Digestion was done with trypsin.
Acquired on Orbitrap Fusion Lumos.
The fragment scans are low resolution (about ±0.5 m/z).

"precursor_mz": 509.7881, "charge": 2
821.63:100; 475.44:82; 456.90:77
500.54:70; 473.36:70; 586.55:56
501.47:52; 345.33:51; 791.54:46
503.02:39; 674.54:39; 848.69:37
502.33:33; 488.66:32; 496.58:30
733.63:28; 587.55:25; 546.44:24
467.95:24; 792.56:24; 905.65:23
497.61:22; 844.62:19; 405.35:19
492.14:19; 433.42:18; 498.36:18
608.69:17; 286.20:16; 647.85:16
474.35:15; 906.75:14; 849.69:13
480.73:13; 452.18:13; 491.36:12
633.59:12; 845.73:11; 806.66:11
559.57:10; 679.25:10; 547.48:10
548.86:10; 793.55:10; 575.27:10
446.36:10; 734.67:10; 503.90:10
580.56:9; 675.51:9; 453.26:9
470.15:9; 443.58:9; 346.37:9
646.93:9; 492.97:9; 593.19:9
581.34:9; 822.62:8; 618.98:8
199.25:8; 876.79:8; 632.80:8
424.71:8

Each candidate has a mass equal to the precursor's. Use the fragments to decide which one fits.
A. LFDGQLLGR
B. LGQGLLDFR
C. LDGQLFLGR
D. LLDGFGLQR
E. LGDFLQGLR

Answer: E
The b and y ions that match come to 7 for A, 5 for B, 8 for C, 6 for D and 13 for E.

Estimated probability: 0.99
What each peak is: b3 286.20; y3 345.33; y7 2+ 424.71; b4 433.42; y4 473.36; y4 isotope 474.35; b5 546.44; b5 isotope 547.48; y5 586.55; y5 isotope 587.55; b6 674.54; b6 isotope 675.51; y6 733.63; y6 isotope 734.67; b8 844.62; b8 isotope 845.73; y7 848.69; y7 isotope 849.69; y8 905.65; y8 isotope 906.75